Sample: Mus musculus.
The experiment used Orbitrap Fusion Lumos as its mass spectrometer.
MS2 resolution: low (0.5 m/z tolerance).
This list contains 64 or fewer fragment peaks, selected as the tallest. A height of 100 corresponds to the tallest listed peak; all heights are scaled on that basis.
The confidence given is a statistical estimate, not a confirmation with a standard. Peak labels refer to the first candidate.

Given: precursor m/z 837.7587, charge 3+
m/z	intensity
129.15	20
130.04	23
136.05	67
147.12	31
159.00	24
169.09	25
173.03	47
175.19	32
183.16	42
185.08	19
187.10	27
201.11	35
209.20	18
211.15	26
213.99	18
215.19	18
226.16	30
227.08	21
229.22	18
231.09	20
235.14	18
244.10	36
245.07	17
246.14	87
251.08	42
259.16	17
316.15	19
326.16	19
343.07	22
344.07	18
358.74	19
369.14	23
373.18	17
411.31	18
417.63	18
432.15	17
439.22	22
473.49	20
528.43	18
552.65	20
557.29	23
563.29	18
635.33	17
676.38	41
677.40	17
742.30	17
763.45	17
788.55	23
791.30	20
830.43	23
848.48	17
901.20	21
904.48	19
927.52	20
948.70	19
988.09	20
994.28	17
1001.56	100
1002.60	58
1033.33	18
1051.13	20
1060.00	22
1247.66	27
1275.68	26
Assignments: 173.03 (a2), 175.19 (y1), 183.16 (b2-H2O), 201.11 (b2), 246.14 (y2), 432.15 (y4), 473.49 (b9 2+), 563.29 (y5), 635.33 (b6), 676.38 (y6), 677.40 (y6 13C), 791.30 (y7), 830.43 (b8-H2O), 848.48 (b8), 904.48 (y8), 927.52 (b9-H2O), 1001.56 (y9), 1002.60 (y9 13C)
Putative IDs:
* SIIGS[Phospho]PGRPFPALHPLDIMADAR	strong
* S[Phospho]IIGSPGRPFPALHPLDIMADAR	very weak
Same sequence; the site is what is uncertain.
Share of listed intensity explained: 38%
Bonds covered: 12 of 22
Source protein: Nuclear receptor corepressor 2 (Ncor2, Q9WU42)
Observed mass: 2510.254 Da
Order not shown by the fragments: S1-I2, I3-P6, G7-R8, F10-H14, A20-D21